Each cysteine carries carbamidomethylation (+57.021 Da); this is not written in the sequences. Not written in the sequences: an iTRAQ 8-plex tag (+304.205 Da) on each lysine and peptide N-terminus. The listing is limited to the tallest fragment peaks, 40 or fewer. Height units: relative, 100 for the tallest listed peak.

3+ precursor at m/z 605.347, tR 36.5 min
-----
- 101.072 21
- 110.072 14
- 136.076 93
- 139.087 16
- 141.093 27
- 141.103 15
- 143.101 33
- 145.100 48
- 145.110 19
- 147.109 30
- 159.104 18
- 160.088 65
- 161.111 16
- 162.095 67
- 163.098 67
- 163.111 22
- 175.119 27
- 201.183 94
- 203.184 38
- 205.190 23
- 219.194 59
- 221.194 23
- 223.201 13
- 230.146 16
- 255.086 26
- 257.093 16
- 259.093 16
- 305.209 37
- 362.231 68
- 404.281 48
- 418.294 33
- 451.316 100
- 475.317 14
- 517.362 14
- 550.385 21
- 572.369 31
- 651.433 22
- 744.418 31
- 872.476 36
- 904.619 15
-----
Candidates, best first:
#1 GPLGDQYQTVK - 99%
Calculated monoisotopic mass: 1813.0195 Da
Share of listed intensity explained: 33%
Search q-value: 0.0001
Protein match: Laminin subunit beta-2 (LAMB2, P55268)
Position in protein: 1704-1714
Protein's organism: Homo sapiens
Stretches of unproven order: P2-L3, G4-D5, Y7-Q8
Fragment annotation:
-----
- 101.072 21 "imm. Q"
- 110.072 14 "n/a"
- 136.076 93 "imm. Y"
- 139.087 16 "n/a"
- 141.093 27 "n/a"
- 141.103 15 "n/a"
- 143.101 33 "n/a"
- 145.100 48 "n/a"
- 145.110 19 "n/a"
- 147.109 30 "n/a"
- 159.104 18 "n/a"
- 160.088 65 "n/a"
- 161.111 16 "n/a"
- 162.095 67 "n/a"
- 163.098 67 "n/a"
- 163.111 22 "n/a"
- 175.119 27 "n/a"
- 201.183 94 "n/a"
- 203.184 38 "n/a"
- 205.190 23 "n/a"
- 219.194 59 "n/a"
- 221.194 23 "n/a"
- 223.201 13 "n/a"
- 230.146 16 "n/a"
- 255.086 26 "n/a"
- 257.093 16 "n/a"
- 259.093 16 "n/a"
- 305.209 37 "cleaved tag"
- 362.231 68 "b(1)"
- 404.281 48 "n/a"
- 418.294 33 "n/a"
- 451.316 100 "y(1)"
- 475.317 14 "n/a"
- 517.362 14 "n/a"
- 550.385 21 "y(2)"
- 572.369 31 "b(3)"
- 651.433 22 "y(3)"
- 744.418 31 "b(5)"
- 872.476 36 "b(6)"
- 904.619 15 "n/a"
-----

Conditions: Source species: Homo sapiens. Sample details: material: uterosacral ligament connective tissue. Enzyme used for proteolysis: trypsin. Instrument of acquisition: Q Exactive.